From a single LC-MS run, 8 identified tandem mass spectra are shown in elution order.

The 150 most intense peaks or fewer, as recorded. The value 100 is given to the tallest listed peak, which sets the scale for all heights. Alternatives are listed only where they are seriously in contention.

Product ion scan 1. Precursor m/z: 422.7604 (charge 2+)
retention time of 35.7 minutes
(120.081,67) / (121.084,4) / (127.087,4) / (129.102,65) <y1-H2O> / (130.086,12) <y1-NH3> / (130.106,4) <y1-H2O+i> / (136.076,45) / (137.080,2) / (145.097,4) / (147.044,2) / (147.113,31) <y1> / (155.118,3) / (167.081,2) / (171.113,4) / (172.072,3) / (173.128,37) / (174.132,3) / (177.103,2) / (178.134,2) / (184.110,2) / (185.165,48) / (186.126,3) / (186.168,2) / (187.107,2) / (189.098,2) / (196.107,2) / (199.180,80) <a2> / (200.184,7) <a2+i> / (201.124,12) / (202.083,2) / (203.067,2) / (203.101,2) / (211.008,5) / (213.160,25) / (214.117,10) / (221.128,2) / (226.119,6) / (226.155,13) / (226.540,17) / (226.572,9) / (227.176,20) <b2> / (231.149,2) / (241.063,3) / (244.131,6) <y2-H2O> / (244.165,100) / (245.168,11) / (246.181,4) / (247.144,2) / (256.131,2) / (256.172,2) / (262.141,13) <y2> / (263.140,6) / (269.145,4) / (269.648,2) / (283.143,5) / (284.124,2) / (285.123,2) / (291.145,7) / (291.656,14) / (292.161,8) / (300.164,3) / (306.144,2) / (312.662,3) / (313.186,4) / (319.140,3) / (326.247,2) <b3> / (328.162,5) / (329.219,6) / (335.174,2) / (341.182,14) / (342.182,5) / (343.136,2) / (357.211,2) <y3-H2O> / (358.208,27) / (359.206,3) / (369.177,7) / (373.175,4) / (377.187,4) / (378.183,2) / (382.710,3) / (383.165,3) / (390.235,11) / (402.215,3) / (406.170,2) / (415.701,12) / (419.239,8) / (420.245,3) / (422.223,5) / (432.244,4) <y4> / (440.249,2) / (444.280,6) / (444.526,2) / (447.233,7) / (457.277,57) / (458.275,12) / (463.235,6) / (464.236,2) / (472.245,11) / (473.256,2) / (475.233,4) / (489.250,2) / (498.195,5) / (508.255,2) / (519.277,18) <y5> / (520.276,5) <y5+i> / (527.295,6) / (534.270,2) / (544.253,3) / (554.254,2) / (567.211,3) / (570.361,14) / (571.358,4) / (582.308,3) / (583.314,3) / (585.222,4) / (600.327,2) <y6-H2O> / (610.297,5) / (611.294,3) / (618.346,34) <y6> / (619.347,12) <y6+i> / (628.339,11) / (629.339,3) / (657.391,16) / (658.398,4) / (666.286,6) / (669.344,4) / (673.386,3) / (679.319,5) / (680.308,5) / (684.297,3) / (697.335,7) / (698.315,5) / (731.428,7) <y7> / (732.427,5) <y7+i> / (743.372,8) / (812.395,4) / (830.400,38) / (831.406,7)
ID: IIVSGIDK, probability 0.99
Mass error: -0.4 ppm
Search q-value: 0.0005
Taxon: Fervidobacterium pennivorans
Likely co-fragmented peptide: VLILSDTHGSVK/3 at m/z 423.58, with b2 213.160, y2 246.181, y4 390.235, y5 527.295, y6 628.339, y7 743.372, y8 830.400

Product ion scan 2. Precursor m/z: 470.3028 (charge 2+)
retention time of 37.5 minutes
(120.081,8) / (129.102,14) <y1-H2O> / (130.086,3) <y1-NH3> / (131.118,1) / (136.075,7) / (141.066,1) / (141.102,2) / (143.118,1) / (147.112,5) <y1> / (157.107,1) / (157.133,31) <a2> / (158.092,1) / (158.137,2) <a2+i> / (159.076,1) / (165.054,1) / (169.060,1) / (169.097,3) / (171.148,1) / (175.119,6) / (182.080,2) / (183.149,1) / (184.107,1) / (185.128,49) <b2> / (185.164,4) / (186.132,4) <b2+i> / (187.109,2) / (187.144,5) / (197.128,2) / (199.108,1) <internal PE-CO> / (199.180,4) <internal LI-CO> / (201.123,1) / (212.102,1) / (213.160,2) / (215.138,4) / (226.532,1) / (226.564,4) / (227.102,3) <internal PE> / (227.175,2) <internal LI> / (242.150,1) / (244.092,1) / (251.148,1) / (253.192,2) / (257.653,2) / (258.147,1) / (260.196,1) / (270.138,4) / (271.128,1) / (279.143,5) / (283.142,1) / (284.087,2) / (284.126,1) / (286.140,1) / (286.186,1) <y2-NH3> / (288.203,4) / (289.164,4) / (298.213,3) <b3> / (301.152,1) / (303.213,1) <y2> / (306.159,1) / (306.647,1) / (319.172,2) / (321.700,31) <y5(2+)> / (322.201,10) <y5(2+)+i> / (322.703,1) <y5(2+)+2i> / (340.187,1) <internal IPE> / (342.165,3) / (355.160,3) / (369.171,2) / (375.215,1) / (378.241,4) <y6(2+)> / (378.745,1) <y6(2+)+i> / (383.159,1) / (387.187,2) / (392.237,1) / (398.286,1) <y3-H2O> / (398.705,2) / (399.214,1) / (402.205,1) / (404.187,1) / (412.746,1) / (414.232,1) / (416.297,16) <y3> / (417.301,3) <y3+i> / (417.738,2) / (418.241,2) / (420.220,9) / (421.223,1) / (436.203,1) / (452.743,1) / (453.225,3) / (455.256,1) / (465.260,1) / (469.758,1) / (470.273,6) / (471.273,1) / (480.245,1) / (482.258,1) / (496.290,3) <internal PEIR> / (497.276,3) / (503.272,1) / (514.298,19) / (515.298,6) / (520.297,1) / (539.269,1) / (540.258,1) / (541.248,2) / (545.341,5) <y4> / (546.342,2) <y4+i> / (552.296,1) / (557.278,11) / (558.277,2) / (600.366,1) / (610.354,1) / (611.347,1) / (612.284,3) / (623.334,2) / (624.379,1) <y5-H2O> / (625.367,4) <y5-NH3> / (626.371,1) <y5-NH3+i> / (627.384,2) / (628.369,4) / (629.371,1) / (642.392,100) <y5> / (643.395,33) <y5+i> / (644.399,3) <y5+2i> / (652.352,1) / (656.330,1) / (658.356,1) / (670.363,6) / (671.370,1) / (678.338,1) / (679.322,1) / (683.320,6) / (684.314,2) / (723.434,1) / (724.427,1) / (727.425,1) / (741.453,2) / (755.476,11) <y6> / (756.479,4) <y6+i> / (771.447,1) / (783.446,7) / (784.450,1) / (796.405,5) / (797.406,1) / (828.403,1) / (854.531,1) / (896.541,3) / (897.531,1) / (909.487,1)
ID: ALIPEIRK, probability 0.99
Mass error: -0.3 ppm
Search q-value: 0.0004
Taxon: Fervidobacterium pennivorans
Likely co-fragmented peptide: KGDITILIHTGSR/3 at m/z 470.94, with y1 175.119, b3 301.152, y3 319.172, b4 414.232, y4 420.220, y5 557.278, b6 628.369, y6 670.363, b7 741.453, y7 783.446, b8 854.531

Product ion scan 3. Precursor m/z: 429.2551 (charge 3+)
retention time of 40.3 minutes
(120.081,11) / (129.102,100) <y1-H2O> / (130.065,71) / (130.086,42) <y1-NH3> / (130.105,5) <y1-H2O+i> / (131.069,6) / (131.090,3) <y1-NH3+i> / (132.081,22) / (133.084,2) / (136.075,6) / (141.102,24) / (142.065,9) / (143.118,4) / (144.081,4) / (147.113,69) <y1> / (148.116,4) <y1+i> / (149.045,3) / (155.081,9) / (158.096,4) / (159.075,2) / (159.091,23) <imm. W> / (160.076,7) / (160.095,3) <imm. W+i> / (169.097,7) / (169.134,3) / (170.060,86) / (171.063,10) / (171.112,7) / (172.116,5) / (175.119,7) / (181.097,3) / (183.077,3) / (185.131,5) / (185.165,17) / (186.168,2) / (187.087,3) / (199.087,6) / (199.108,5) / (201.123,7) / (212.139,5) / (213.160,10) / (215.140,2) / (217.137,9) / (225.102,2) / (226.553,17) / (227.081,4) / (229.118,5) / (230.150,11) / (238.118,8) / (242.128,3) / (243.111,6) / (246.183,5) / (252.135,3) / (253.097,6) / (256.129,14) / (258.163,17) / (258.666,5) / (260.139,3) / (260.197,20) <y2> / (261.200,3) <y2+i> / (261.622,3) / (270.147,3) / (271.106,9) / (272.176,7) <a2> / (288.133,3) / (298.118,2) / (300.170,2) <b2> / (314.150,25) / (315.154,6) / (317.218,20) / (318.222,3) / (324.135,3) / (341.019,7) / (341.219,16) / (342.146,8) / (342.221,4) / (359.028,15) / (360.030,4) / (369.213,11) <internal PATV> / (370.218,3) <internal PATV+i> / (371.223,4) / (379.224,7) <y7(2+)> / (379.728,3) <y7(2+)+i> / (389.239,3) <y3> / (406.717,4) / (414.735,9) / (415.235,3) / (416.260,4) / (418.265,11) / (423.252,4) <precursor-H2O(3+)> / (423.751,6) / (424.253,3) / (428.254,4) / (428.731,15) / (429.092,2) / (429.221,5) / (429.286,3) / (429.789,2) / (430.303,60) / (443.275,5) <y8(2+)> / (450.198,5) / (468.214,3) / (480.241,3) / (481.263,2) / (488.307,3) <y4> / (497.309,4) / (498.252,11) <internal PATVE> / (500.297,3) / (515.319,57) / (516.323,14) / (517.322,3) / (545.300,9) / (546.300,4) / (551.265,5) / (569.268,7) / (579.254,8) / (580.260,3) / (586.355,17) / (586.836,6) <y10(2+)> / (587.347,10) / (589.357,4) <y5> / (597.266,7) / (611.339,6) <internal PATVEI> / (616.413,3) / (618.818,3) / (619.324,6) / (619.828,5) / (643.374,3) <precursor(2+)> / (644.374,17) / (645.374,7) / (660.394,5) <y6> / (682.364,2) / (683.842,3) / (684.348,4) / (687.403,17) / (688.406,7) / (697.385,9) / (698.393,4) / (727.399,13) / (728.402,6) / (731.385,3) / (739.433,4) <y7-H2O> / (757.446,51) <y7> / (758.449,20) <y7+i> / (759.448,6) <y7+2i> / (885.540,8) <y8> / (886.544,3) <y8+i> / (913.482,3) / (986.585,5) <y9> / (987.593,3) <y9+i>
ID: IWTKPATVEIK, probability 0.99
Mass error: -0.5 ppm
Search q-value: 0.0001
Taxon: Fervidobacterium pennivorans

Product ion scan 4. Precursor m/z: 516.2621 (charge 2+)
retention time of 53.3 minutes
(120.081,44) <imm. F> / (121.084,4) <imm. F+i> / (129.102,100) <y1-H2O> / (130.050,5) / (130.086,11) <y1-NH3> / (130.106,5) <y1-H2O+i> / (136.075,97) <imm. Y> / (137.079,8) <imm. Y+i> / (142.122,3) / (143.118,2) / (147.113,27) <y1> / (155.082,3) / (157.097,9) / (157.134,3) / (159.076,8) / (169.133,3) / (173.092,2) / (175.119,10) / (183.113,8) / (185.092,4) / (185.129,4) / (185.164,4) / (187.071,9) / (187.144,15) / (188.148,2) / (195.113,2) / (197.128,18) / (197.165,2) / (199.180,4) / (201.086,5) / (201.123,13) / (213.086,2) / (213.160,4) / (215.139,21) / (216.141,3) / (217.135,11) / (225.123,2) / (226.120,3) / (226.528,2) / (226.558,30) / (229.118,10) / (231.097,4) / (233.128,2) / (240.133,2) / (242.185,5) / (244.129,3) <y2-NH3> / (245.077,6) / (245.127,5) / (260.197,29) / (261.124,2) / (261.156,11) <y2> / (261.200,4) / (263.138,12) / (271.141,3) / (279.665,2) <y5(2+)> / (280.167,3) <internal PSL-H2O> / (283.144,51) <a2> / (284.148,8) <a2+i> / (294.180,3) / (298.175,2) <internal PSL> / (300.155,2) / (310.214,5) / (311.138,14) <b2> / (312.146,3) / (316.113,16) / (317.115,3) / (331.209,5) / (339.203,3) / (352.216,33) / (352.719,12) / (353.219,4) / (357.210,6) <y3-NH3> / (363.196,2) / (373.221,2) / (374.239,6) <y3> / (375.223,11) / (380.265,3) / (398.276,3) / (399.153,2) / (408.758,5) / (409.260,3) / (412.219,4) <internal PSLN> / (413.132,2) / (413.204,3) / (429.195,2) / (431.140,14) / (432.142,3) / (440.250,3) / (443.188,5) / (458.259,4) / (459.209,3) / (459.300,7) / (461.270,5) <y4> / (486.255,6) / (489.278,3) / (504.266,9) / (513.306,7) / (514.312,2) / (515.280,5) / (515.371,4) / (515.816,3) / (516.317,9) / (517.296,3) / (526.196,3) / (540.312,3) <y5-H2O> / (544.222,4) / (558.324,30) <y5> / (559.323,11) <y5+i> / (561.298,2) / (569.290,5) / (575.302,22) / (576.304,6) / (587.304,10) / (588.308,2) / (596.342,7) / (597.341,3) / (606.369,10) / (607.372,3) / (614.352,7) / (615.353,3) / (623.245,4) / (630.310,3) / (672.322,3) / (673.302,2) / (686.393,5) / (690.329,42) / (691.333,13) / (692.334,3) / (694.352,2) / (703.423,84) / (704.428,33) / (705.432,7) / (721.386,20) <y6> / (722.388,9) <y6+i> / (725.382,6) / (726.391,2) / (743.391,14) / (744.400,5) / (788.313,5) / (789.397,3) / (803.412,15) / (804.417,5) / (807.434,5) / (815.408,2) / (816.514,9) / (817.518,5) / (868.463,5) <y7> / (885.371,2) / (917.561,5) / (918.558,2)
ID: YFYPSLNK, probability 0.99
Mass error: -2.6 ppm
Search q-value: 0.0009
Taxon: Fervidobacterium pennivorans
Likely co-fragmented peptide: GVKLDTELDAEDLK/3 at m/z 515.94, with b2 157.097, y2 260.197, y3 375.223, b4 398.276, y4 504.266, b5 513.306, y5 575.302, b6 614.352, y6 690.329, b7 743.391, y7 803.412

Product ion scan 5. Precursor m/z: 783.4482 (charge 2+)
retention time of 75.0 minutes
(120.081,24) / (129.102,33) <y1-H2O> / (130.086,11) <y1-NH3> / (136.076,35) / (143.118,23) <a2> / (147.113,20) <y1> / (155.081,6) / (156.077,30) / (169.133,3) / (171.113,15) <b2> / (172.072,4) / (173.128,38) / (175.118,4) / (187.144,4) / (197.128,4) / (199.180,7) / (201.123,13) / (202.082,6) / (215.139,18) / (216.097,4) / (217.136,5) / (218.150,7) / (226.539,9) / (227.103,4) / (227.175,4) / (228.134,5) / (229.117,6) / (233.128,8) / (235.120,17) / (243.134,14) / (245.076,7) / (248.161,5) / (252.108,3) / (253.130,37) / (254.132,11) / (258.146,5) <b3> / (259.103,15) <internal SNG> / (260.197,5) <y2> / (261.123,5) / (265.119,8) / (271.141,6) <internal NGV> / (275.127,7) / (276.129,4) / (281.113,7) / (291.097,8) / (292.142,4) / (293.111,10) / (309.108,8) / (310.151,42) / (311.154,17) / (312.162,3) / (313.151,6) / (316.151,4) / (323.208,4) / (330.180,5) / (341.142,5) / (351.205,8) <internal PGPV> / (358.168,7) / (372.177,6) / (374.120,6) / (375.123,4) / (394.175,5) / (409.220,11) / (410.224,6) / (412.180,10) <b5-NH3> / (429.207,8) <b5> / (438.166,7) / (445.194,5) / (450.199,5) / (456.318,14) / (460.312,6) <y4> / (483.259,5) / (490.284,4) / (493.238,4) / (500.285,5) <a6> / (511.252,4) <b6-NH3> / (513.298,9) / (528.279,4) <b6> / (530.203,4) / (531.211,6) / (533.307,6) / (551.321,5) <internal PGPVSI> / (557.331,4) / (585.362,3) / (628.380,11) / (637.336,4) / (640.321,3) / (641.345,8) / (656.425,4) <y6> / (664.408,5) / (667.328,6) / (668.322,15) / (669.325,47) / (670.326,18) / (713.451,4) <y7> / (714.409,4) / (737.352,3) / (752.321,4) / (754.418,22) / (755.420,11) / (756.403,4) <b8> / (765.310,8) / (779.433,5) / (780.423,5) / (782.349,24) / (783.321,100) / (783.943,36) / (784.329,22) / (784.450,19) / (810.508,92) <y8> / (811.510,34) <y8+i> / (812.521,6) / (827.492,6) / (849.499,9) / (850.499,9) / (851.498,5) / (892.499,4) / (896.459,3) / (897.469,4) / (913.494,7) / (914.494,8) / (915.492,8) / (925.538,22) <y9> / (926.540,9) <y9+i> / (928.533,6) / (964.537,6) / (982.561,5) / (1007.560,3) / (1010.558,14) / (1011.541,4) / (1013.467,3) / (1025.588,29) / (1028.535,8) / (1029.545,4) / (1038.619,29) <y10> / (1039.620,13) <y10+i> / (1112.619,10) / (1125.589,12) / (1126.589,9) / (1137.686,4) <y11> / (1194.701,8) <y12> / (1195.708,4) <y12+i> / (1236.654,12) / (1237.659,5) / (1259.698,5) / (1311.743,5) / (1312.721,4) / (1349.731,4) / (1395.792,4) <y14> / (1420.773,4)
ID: AVSNGVLDPGPVSILK, probability 0.99
Mass error: -0.4 ppm
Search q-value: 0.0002
Taxon: Fervidobacterium pennivorans

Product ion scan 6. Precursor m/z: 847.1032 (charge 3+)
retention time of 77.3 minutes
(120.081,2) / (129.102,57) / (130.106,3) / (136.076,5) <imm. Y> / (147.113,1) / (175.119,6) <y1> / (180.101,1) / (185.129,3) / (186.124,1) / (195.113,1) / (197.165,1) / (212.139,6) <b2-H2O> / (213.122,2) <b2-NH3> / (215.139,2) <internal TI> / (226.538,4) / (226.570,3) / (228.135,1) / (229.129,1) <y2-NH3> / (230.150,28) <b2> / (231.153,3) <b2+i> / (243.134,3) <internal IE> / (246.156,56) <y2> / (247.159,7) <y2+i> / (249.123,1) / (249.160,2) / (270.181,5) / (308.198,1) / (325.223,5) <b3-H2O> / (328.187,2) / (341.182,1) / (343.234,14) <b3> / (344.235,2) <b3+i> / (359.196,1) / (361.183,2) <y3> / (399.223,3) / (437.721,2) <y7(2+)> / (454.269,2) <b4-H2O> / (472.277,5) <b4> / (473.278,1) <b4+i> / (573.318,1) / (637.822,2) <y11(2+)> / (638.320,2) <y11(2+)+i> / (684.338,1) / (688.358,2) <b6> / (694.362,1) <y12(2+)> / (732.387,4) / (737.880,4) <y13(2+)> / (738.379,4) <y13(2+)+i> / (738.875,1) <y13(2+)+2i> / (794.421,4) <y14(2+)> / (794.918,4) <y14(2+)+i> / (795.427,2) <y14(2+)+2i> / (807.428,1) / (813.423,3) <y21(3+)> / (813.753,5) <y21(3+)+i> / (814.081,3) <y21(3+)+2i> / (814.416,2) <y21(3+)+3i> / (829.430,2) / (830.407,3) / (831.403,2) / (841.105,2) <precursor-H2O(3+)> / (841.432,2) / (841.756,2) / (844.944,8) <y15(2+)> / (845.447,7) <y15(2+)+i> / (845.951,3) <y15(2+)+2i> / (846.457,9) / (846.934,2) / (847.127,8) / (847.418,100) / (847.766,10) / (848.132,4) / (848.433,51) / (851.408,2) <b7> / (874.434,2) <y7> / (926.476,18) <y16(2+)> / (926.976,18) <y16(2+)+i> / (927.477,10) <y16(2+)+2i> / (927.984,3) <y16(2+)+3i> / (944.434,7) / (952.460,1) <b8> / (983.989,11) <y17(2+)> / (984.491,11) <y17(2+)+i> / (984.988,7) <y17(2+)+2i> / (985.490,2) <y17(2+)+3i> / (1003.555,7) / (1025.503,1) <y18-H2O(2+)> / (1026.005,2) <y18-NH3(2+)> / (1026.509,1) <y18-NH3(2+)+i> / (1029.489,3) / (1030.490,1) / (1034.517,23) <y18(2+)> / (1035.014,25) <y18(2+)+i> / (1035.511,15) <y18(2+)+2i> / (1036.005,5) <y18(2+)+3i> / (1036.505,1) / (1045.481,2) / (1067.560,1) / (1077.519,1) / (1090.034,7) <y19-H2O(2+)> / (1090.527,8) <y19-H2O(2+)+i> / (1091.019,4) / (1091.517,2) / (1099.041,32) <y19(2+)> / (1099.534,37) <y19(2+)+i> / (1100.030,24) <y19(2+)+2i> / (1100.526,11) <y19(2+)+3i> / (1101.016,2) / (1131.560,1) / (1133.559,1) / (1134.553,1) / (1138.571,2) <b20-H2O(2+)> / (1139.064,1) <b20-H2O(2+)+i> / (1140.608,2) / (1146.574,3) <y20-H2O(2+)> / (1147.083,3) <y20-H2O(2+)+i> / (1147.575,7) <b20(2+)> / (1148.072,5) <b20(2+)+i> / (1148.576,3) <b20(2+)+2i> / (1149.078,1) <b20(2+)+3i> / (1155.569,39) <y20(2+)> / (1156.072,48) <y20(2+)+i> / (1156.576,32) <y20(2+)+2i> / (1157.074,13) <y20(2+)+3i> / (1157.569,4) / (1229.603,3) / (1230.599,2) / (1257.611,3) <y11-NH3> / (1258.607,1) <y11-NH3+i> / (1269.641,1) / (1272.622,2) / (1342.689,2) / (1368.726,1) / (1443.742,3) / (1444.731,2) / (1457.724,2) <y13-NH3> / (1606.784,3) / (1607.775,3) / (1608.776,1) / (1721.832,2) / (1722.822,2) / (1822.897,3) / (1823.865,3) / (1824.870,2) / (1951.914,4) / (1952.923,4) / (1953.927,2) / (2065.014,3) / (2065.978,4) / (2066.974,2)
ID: TKIETDYTISIGTIEERVEDAR, probability 0.99
Mass error: +2.5 ppm
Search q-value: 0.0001
Taxon: Fervidobacterium pennivorans

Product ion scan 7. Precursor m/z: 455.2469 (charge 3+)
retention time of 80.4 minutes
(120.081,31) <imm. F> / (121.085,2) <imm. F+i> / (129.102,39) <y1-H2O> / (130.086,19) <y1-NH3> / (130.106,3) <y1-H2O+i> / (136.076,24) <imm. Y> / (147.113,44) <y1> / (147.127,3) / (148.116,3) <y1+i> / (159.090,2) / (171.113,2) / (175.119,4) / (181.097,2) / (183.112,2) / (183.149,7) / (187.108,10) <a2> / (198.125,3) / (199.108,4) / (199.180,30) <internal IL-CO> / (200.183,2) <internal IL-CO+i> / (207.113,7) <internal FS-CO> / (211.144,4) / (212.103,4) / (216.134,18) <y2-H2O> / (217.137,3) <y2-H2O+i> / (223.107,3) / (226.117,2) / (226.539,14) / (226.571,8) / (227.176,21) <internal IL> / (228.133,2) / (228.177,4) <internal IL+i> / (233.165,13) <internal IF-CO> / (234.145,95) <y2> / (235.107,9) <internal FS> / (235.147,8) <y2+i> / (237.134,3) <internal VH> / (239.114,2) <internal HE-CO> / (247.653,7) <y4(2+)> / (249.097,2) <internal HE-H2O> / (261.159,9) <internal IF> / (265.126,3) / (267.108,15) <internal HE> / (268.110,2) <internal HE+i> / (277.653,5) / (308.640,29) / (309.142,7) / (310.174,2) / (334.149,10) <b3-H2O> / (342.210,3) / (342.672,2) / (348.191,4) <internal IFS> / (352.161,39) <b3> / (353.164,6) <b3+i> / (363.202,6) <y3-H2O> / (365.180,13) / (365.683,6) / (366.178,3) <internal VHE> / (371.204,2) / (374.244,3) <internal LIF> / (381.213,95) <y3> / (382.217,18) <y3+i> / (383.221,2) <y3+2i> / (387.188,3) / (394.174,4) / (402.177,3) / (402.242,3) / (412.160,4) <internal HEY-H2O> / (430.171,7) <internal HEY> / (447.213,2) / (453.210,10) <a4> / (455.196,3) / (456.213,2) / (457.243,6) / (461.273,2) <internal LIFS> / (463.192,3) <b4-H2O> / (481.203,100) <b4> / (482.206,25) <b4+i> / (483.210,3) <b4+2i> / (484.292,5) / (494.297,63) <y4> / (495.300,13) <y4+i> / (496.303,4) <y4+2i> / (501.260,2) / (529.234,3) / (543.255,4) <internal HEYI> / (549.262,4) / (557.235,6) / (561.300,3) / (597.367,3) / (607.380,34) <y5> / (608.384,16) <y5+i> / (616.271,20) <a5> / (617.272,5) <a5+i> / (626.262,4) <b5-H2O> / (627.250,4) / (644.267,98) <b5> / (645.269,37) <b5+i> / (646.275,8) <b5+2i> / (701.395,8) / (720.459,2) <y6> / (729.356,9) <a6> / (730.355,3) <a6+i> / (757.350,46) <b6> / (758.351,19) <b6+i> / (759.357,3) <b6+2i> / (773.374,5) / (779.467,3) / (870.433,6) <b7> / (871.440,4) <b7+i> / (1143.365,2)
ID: DVHEYILIFSK, probability 0.99
Mass error: +0.4 ppm
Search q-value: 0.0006
Taxon: Fervidobacterium pennivorans

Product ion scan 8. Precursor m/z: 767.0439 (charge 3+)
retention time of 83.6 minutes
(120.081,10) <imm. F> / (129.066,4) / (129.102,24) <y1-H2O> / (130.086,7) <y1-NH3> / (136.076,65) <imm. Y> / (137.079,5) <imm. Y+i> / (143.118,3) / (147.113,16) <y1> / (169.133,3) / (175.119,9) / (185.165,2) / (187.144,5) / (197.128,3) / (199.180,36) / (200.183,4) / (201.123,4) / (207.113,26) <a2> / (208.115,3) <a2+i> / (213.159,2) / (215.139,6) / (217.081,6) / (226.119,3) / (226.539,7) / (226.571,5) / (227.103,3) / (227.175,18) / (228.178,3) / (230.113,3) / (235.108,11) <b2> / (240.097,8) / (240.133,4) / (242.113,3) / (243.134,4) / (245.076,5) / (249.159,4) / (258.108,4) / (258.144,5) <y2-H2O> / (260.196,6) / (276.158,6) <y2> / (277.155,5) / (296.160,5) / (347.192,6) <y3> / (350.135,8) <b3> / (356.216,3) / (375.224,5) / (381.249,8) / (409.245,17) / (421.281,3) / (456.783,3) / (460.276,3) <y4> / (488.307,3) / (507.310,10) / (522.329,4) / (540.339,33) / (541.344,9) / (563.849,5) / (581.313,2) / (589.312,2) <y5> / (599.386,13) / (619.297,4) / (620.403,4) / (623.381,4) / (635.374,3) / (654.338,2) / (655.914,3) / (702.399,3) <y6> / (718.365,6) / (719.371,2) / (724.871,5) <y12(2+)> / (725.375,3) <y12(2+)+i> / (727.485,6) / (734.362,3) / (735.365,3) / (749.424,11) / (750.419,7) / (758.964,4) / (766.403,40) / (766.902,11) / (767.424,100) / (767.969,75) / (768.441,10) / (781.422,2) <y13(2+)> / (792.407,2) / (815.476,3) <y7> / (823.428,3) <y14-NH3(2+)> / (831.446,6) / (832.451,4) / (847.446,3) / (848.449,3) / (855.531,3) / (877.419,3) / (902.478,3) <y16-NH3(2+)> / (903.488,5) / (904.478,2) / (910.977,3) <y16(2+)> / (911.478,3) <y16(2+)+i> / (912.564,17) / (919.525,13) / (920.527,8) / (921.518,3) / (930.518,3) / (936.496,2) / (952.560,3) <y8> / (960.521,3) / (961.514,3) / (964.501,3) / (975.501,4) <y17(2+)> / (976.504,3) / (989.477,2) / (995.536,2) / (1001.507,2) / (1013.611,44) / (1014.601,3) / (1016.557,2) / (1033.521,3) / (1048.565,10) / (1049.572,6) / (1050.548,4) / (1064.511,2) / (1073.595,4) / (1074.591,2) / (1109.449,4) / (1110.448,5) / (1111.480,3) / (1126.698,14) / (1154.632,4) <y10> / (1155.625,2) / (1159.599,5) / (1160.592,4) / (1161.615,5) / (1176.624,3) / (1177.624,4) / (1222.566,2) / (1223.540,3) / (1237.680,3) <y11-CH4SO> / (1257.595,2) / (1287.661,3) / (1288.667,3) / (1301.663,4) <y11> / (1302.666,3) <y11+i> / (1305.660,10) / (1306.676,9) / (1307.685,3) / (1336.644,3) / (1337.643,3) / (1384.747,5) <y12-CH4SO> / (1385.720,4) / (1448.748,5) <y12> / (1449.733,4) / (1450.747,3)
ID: YADEGTTIFM(+15.99)TTHILEIAEK, probability 0.99
Mass error: +0.4 ppm
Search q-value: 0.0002
Taxon: Fervidobacterium pennivorans
Likely co-fragmented peptide: LIEQEGINFIDLK/2 at m/z 766.42, with b2 227.175, y2 260.196, b3 356.216, y3 375.224, y4 488.307, y5 635.374, y6 749.424, y8 919.525, y9 1048.565, y10 1176.624, y11 1305.660

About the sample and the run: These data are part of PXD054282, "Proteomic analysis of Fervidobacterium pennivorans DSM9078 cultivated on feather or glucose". Sample from Fervidobacterium pennivorans DSM 9078. The sample: strain: DSM 9078; genome: CP003260. Protease used: trypsin. Run on Orbitrap Exploris 480.